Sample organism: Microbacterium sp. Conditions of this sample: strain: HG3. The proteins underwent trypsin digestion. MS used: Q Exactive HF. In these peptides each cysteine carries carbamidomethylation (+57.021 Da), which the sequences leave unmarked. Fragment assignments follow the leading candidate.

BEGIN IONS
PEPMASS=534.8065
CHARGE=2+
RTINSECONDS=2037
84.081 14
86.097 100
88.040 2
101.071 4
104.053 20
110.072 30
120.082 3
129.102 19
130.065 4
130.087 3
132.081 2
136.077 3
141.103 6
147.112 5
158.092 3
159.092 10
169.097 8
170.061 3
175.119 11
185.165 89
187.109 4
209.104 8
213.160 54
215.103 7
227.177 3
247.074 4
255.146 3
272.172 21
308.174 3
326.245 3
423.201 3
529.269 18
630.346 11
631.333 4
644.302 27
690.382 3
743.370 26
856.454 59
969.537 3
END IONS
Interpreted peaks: {"175.12": "y1", "272.17": "y2", "529.27": "y4", "644.30": "y5", "743.37": "y6", "856.45": "y7", "969.54": "y8", "213.16": "b2", "326.25": "b3", "158.09": "y1-NH3", "255.15": "y2-NH3", "185.17": "a2", "187.11": "int(VD-CO)", "215.10": "int(VD)", "227.18": "int(IL)", "86.10": "imm. L/I", "88.04": "imm. D", "101.07": "imm. Q"}
Ranking:
1. VILVDQEPR | 0.99
Modified residues: none; Molecular formula: C47H81N13O15; Calculated mass: 1067.5975 Da; Mass error: +0.9 ppm; Cleavages seen: 7 of 8; Observed mass: 1067.598 Da; Order taken from the database: Q6-E7